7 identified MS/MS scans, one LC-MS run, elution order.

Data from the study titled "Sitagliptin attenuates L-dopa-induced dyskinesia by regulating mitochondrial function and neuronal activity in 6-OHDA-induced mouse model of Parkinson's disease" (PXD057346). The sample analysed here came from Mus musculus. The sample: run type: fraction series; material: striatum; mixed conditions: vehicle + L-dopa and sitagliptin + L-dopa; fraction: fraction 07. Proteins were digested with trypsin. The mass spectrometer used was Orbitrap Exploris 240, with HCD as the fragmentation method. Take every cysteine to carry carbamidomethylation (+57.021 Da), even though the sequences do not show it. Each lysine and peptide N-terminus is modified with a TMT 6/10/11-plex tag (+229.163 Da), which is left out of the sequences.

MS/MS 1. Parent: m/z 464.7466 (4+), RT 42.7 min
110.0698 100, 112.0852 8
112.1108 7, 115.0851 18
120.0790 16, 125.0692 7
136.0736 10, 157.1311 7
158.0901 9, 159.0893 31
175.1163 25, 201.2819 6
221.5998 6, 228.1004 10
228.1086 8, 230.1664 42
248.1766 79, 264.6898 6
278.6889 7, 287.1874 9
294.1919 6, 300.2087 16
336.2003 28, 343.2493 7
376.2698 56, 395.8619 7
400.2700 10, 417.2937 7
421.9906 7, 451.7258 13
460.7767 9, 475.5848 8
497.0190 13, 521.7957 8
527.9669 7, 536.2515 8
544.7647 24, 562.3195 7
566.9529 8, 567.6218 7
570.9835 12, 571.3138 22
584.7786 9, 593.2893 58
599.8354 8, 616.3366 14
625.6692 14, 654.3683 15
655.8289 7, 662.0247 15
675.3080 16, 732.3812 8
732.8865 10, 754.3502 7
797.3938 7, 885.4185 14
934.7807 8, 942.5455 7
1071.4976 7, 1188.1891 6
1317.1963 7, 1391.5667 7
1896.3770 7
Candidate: GLRDPWARNEAWR
How sure: 99%
Not ruled out: n/a
Taxon: Mus musculus; Stretches of unproven order: A7-R8, N9-E10, A11-W12
Peak identities:
110.0698 100 <?>, 112.0852 8 <imm(R-NH3)>
112.1108 7 <?>, 115.0851 18 <?>
120.0790 16 <?>, 125.0692 7 <?>
136.0736 10 <?>, 157.1311 7 <?>
158.0901 9 <y1-NH3>, 159.0893 31 <imm(W)>
175.1163 25 <y1>, 201.2819 6 <?>
221.5998 6 <?>, 228.1004 10 <?>
228.1086 8 <?>, 230.1664 42 <intact tag>
248.1766 79 <?>, 264.6898 6 <?>
278.6889 7 <b3 2+>, 287.1874 9 <b1>
294.1919 6 <?>, 300.2087 16 <?>
336.2003 28 <b4 2+>, 343.2493 7 <?>
376.2698 56 <?>, 395.8619 7 <y9 3+>
400.2700 10 <b2>, 417.2937 7 <?>
421.9906 7 <?>, 451.7258 13 <y7 2+>
460.7767 9 <?>, 475.5848 8 <b10 3+>
497.0190 13 <?>, 521.7957 8 <?>
527.9669 7 <?>, 536.2515 8 <y8-NH3 2+>
544.7647 24 <y8 2+>, 562.3195 7 <?>
566.9529 8 <?>, 567.6218 7 <?>
570.9835 12 <?>, 571.3138 22 <?>
584.7786 9 <y9-NH3 2+>, 593.2893 58 <y9 2+>
599.8354 8 <?>, 616.3366 14 <?>
625.6692 14 <?>, 654.3683 15 <b4-NH3>
655.8289 7 <?>, 662.0247 15 <?>
675.3080 16 <y5>, 732.3812 8 <?>
732.8865 10 <?>, 754.3502 7 <internal PWARNE>
797.3938 7 <?>, 885.4185 14 <y7-NH3>
934.7807 8 <?>, 942.5455 7 <?>
1071.4976 7 <y8-NH3>, 1188.1891 6 <?>
1317.1963 7 <?>, 1391.5667 7 <?>
1896.3770 7 <?>

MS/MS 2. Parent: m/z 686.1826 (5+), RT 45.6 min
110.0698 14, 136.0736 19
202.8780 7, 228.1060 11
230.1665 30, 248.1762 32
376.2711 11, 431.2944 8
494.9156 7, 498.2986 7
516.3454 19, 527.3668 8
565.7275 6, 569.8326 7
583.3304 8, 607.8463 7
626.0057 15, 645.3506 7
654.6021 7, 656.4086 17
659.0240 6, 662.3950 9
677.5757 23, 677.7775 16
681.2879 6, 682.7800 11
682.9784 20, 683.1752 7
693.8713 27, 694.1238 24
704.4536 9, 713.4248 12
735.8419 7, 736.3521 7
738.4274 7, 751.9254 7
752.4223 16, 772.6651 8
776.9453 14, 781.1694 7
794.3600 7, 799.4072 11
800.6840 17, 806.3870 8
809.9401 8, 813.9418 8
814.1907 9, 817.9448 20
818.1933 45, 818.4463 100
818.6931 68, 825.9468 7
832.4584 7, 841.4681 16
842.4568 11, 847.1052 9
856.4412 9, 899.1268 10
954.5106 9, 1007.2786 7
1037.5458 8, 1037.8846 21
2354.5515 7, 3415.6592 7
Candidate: LIAEGTAPRRPQPEEGATYEGIQKK
How sure: 90%
Not ruled out: n/a
Taxon: Mus musculus; Stretches of unproven order: L1-A3, T6-R9, R10-Q12, P13-E14, G16-T18, Y19-E20, G21-I22, Q23-K24
Peak identities:
110.0698 14 <?>, 136.0736 19 <imm(Y)>
202.8780 7 <?>, 228.1060 11 <?>
230.1665 30 <intact tag>, 248.1762 32 <?>
376.2711 11 <y1>, 431.2944 8 <y3 2+>
494.9156 7 <?>, 498.2986 7 <?>
516.3454 19 <y5 2+>, 527.3668 8 <b3>
565.7275 6 <?>, 569.8326 7 <b9 2+>
583.3304 8 <?>, 607.8463 7 <?>
626.0057 15 <?>, 645.3506 7 <?>
654.6021 7 <?>, 656.4086 17 <b4>
659.0240 6 <?>, 662.3950 9 <y7 2+>
677.5757 23 <?>, 677.7775 16 <?>
681.2879 6 <?>, 682.7800 11 <p-NH3 5+>
682.9784 20 <p-NH3 5+ M+1>, 683.1752 7 <p-NH3 5+ M+2>
693.8713 27 <?>, 694.1238 24 <?>
704.4536 9 <?>, 713.4248 12 <b5>
735.8419 7 <?>, 736.3521 7 <?>
738.4274 7 <?>, 751.9254 7 <b12-NH3 2+>
752.4223 16 <?>, 772.6651 8 <?>
776.9453 14 <y10 2+>, 781.1694 7 <?>
794.3600 7 <?>, 799.4072 11 <b20 3+>
800.6840 17 <?>, 806.3870 8 <?>
809.9401 8 <?>, 813.9418 8 <?>
814.1907 9 <?>, 817.9448 20 <?>
818.1933 45 <?>, 818.4463 100 <?>
818.6931 68 <?>, 825.9468 7 <?>
832.4584 7 <y11-H2O 2+>, 841.4681 16 <y11 2+>
842.4568 11 <?>, 847.1052 9 <?>
856.4412 9 <?>, 899.1268 10 <?>
954.5106 9 <y13 2+>, 1007.2786 7 <?>
1037.5458 8 <?>, 1037.8846 21 <?>
2354.5515 7 <?>, 3415.6592 7 <?>

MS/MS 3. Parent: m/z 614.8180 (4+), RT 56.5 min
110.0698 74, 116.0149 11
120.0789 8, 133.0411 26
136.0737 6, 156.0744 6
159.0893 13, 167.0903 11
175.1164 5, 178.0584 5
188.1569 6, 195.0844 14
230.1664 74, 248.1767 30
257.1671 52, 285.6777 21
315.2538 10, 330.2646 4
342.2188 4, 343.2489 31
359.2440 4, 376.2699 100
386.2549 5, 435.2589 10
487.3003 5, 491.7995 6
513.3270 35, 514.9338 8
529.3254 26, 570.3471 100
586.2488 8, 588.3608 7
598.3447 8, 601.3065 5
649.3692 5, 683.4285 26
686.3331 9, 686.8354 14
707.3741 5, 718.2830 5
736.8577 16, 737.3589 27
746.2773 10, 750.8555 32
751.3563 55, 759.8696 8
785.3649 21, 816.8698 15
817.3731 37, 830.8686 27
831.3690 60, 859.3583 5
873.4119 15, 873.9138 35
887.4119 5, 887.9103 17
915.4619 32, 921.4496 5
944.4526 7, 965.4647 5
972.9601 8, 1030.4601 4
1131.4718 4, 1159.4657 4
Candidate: LWSPSDERGNECLLGHK
How sure: 99%
Not ruled out: n/a
Taxon: Mus musculus; Stretches of unproven order: S3-D6, E7-N10
Peak identities:
110.0698 74 <imm(H)>, 116.0149 11 <?>
120.0789 8 <?>, 133.0411 26 <imm(C(cam))>
136.0737 6 <?>, 156.0744 6 <?>
159.0893 13 <imm(W)>, 167.0903 11 <internal GH-CO>
175.1164 5 <?>, 178.0584 5 <?>
188.1569 6 <?>, 195.0844 14 <internal GH>
230.1664 74 <intact tag>, 248.1767 30 <?>
257.1671 52 <y2 2+>, 285.6777 21 <y3 2+>
315.2538 10 <a1>, 330.2646 4 <?>
342.2188 4 <y4 2+>, 343.2489 31 <b1>
359.2440 4 <y1-NH3>, 376.2699 100 <y1>
386.2549 5 <?>, 435.2589 10 <?>
487.3003 5 <?>, 491.7995 6 <?>
513.3270 35 <y2>, 514.9338 8 <?>
529.3254 26 <b2>, 570.3471 100 <y3>
586.2488 8 <?>, 588.3608 7 <a3>
598.3447 8 <b3-H2O>, 601.3065 5 <?>
649.3692 5 <?>, 683.4285 26 <y4>
686.3331 9 <b10 2+>, 686.8354 14 <b10 2+ M+1>
707.3741 5 <?>, 718.2830 5 <?>
736.8577 16 <?>, 737.3589 27 <?>
746.2773 10 <?>, 750.8555 32 <b11 2+>
751.3563 55 <b11 2+ M+1>, 759.8696 8 <?>
785.3649 21 <?>, 816.8698 15 <?>
817.3731 37 <?>, 830.8686 27 <b12 2+>
831.3690 60 <?>, 859.3583 5 <?>
873.4119 15 <?>, 873.9138 35 <?>
887.4119 5 <b13 2+>, 887.9103 17 <?>
915.4619 32 <b6>, 921.4496 5 <?>
944.4526 7 <?>, 965.4647 5 <?>
972.9601 8 <?>, 1030.4601 4 <?>
1131.4718 4 <?>, 1159.4657 4 <?>

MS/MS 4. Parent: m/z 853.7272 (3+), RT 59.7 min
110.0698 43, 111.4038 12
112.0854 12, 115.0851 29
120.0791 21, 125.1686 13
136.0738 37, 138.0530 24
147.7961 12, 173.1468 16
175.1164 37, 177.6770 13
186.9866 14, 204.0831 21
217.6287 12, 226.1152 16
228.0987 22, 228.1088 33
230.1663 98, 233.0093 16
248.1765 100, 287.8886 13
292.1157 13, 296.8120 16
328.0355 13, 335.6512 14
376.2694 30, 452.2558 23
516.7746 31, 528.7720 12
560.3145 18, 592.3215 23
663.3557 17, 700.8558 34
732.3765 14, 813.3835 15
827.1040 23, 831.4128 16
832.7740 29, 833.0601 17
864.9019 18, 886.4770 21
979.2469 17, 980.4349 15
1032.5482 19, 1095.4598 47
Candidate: FTNASDDDVAM(ox)DEPSLQFRR
How sure: 90%
Not ruled out: n/a
Taxon: Mus musculus; Stretches of unproven order: F1-N3, S5-D7, V9-D12, P14-R19
Peak identities:
110.0698 43 <?>, 111.4038 12 <?>
112.0854 12 <imm(R-NH3)>, 115.0851 29 <?>
120.0791 21 <imm(F)>, 125.1686 13 <?>
136.0738 37 <?>, 138.0530 24 <?>
147.7961 12 <?>, 173.1468 16 <?>
175.1164 37 <y1>, 177.6770 13 <?>
186.9866 14 <?>, 204.0831 21 <?>
217.6287 12 <?>, 226.1152 16 <?>
228.0987 22 <?>, 228.1088 33 <?>
230.1663 98 <intact tag>, 233.0093 16 <?>
248.1765 100 <?>, 287.8886 13 <?>
292.1157 13 <?>, 296.8120 16 <?>
328.0355 13 <?>, 335.6512 14 <?>
376.2694 30 <?>, 452.2558 23 <y7 2+>
516.7746 31 <y8 2+>, 528.7720 12 <?>
560.3145 18 <?>, 592.3215 23 <b3>
663.3557 17 <b4>, 700.8558 34 <?>
732.3765 14 <b5-H2O>, 813.3835 15 <?>
827.1040 23 <?>, 831.4128 16 <?>
832.7740 29 <?>, 833.0601 17 <?>
864.9019 18 <?>, 886.4770 21 <y7-NH3>
979.2469 17 <?>, 980.4349 15 <b7>
1032.5482 19 <y8>, 1095.4598 47 <b8>

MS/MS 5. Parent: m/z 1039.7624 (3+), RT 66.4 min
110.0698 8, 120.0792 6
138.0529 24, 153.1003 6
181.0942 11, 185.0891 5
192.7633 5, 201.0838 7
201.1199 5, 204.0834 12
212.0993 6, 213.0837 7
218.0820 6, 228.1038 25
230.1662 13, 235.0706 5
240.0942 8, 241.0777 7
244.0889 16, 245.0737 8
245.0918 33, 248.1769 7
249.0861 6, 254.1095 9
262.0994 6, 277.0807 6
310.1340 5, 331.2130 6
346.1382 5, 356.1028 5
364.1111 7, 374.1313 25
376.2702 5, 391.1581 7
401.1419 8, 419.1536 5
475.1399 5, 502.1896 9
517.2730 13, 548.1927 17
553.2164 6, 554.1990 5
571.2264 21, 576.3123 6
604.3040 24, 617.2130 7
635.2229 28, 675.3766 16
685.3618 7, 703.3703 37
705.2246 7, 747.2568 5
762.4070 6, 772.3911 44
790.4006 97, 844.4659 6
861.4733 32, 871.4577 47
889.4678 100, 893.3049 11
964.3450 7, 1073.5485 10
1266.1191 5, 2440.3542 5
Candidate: TGESVSVPSSM(ox)ESEEAAEVTDDPM(ox)EQD
How sure: 90%
Not ruled out: n/a
Taxon: Mus musculus; Stretches of unproven order: G2-E3, P8-S9, S10-D22, P23-E25, Q26-D27
Peak identities:
110.0698 8 <?>, 120.0792 6 <?>
138.0529 24 <?>, 153.1003 6 <?>
181.0942 11 <?>, 185.0891 5 <internal PS>
192.7633 5 <?>, 201.0838 7 <internal EA>
201.1199 5 <internal VT>, 204.0834 12 <?>
212.0993 6 <?>, 213.0837 7 <internal DP>
218.0820 6 <?>, 228.1038 25 <?>
230.1662 13 <intact tag>, 235.0706 5 <internal SM(ox)>
240.0942 8 <?>, 241.0777 7 <?>
244.0889 16 <y2-H2O>, 245.0737 8 <y2-NH3>
245.0918 33 <internal PM(ox)>, 248.1769 7 <?>
249.0861 6 <internal M(ox)E-CO>, 254.1095 9 <?>
262.0994 6 <y2>, 277.0807 6 <internal M(ox)E>
310.1340 5 <?>, 331.2130 6 <b1>
346.1382 5 <?>, 356.1028 5 <?>
364.1111 7 <internal SM(ox)E>, 374.1313 25 <internal PM(ox)E>
376.2702 5 <?>, 391.1581 7 <?>
401.1419 8 <?>, 419.1536 5 <internal PSSM(ox)>
475.1399 5 <internal DDPM(ox)>, 502.1896 9 <internal PM(ox)EQ>
517.2730 13 <b3>, 548.1927 17 <internal PSSM(ox)E>
553.2164 6 <?>, 554.1990 5 <?>
571.2264 21 <y5-CH4SO>, 576.3123 6 <a4>
604.3040 24 <b4>, 617.2130 7 <y5-H2O>
635.2229 28 <y5>, 675.3766 16 <a5>
685.3618 7 <b5-H2O>, 703.3703 37 <b5>
705.2246 7 <?>, 747.2568 5 <?>
762.4070 6 <a6>, 772.3911 44 <b6-H2O>
790.4006 97 <b6>, 844.4659 6 <?>
861.4733 32 <a7>, 871.4577 47 <b7-H2O>
889.4678 100 <b7>, 893.3049 11 <?>
964.3450 7 <?>, 1073.5485 10 <b9>
1266.1191 5 <?>, 2440.3542 5 <?>

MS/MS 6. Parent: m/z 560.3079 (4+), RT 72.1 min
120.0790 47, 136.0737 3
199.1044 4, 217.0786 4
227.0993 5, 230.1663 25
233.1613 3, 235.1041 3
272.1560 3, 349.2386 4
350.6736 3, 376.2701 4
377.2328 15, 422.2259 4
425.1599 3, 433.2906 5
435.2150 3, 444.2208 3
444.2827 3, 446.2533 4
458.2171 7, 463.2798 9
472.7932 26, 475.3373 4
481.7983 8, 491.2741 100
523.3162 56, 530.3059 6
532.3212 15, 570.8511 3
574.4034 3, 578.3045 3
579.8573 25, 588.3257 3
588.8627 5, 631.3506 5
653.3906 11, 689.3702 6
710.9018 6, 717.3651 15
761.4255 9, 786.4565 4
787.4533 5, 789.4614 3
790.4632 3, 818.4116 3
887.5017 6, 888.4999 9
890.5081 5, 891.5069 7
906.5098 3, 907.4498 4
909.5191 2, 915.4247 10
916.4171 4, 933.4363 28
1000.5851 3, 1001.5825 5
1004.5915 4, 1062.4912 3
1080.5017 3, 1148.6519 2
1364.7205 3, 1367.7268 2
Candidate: IEKDTAEEINNM(ox)K
How sure: 90%
Not ruled out: n/a
Taxon: Mus musculus; Stretches of unproven order: I1-D4, T5-N11
Peak identities:
120.0790 47 <?>, 136.0737 3 <?>
199.1044 4 <?>, 217.0786 4 <?>
227.0993 5 <?>, 230.1663 25 <?>
233.1613 3 <?>, 235.1041 3 <?>
272.1560 3 <?>, 349.2386 4 <?>
350.6736 3 <?>, 376.2701 4 <y1>
377.2328 15 <?>, 422.2259 4 <?>
425.1599 3 <?>, 433.2906 5 <?>
435.2150 3 <?>, 444.2208 3 <?>
444.2827 3 <?>, 446.2533 4 <?>
458.2171 7 <?>, 463.2798 9 <?>
472.7932 26 <b4 2+>, 475.3373 4 <?>
481.7983 8 <?>, 491.2741 100 <?>
523.3162 56 <y2>, 530.3059 6 <?>
532.3212 15 <?>, 570.8511 3 <?>
574.4034 3 <?>, 578.3045 3 <?>
579.8573 25 <?>, 588.3257 3 <?>
588.8627 5 <?>, 631.3506 5 <?>
653.3906 11 <?>, 689.3702 6 <?>
710.9018 6 <?>, 717.3651 15 <?>
761.4255 9 <?>, 786.4565 4 <?>
787.4533 5 <?>, 789.4614 3 <?>
790.4632 3 <?>, 818.4116 3 <?>
887.5017 6 <?>, 888.4999 9 <?>
890.5081 5 <?>, 891.5069 7 <?>
906.5098 3 <?>, 907.4498 4 <?>
909.5191 2 <?>, 915.4247 10 <?>
916.4171 4 <?>, 933.4363 28 <?>
1000.5851 3 <?>, 1001.5825 5 <?>
1004.5915 4 <?>, 1062.4912 3 <?>
1080.5017 3 <?>, 1148.6519 2 <?>
1364.7205 3 <?>, 1367.7268 2 <?>

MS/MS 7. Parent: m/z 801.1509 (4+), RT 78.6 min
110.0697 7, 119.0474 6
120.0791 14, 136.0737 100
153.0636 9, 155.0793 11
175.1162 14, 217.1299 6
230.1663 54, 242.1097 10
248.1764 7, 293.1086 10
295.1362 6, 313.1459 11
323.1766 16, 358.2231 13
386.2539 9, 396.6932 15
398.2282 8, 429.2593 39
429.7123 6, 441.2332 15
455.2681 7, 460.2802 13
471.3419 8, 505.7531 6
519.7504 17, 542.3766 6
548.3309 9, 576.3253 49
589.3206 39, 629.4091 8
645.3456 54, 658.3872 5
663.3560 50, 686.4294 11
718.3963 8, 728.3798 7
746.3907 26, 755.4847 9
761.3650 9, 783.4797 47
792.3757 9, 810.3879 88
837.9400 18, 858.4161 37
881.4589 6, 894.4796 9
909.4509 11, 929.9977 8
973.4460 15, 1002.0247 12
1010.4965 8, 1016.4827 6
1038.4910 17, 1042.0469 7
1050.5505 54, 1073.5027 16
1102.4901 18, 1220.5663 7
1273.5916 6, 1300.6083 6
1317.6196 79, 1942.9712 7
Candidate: QAFSM(ox)YEPGSALKPFGGTPGDELATR
How sure: 99%
Not ruled out: n/a
Taxon: Mus musculus; Stretches of unproven order: G9-S10, G17-T18, G20-D21, L23-T25
Peak identities:
110.0697 7 <?>, 119.0474 6 <?>
120.0791 14 <imm(F)>, 136.0737 100 <imm(Y)>
153.0636 9 <?>, 155.0793 11 <internal PG>
175.1162 14 <y1>, 217.1299 6 <?>
230.1663 54 <intact tag>, 242.1097 10 <internal PGS>
248.1764 7 <?>, 293.1086 10 <internal YE>
295.1362 6 <?>, 313.1459 11 <internal PGSA>
323.1766 16 <?>, 358.2231 13 <b1>
386.2539 9 <?>, 396.6932 15 <?>
398.2282 8 <?>, 429.2593 39 <b2>
429.7123 6 <y8 2+>, 441.2332 15 <?>
455.2681 7 <?>, 460.2802 13 <y4>
471.3419 8 <internal LK>, 505.7531 6 <?>
519.7504 17 <?>, 542.3766 6 <internal ALK>
548.3309 9 <a3>, 576.3253 49 <b3>
589.3206 39 <y5>, 629.4091 8 <internal SALK>
645.3456 54 <b4-H2O>, 658.3872 5 <?>
663.3560 50 <b4>, 686.4294 11 <?>
718.3963 8 <?>, 728.3798 7 <?>
746.3907 26 <b5-CH4SO>, 755.4847 9 <?>
761.3650 9 <y7>, 783.4797 47 <internal PGSALK>
792.3757 9 <b5-H2O>, 810.3879 88 <b5>
837.9400 18 <y14 2+>, 858.4161 37 <y8>
881.4589 6 <?>, 894.4796 9 <y15 2+>
909.4509 11 <b6-CH4SO>, 929.9977 8 <y16 2+>
973.4460 15 <b6>, 1002.0247 12 <y18 2+>
1010.4965 8 <?>, 1016.4827 6 <y10>
1038.4910 17 <b7-CH4SO>, 1042.0469 7 <y19-NH3 2+>
1050.5505 54 <y19 2+>, 1073.5027 16 <y11>
1102.4901 18 <b7>, 1220.5663 7 <y12>
1273.5916 6 <?>, 1300.6083 6 <?>
1317.6196 79 <y13>, 1942.9712 7 <?>